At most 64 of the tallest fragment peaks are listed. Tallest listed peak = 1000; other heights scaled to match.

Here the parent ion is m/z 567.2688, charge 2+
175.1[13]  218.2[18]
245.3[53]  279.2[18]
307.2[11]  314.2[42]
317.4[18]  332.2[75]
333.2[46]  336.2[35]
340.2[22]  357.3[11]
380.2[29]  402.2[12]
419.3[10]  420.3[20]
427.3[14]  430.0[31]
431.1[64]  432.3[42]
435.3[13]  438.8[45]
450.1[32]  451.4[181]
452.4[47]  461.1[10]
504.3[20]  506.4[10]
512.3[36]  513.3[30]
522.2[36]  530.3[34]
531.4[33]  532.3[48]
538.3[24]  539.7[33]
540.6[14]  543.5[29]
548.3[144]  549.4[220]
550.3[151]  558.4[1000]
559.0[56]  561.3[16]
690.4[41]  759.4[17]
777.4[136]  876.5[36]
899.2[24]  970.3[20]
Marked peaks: [(690.4, "y(6)+"), (777.4, "y(7)+ +S"), (876.5, "y(8)+ +V"), (438.8, "y(8)++"), (543.5, "y(5)-H2O+"), (340.2, "b(3)-NH3+"), (558.4, "prec-H2O++")]
Rank 1: QEVSEEDVAK
Estimated confidence: confident, 99%
Could also be: n/a
Modifications: none | Calculated monoisotopic mass: 1132.5248 Da | Intensity explained: 42% | Cleavages seen: 3 of 9 | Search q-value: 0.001 | Species: Bacteroides thetaiotaomicron | Measured neutral mass: 1132.523 Da | Residues the ladder does not order: Q1-E2, E5-K10

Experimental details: The sample analysed here came from Bacteroides thetaiotaomicron. Sample details: strain: 3731. Proteolysis: trypsin. The peptides were measured on LTQ Orbitrap Classic. Expect fragment mass errors of up to 0.5 m/z.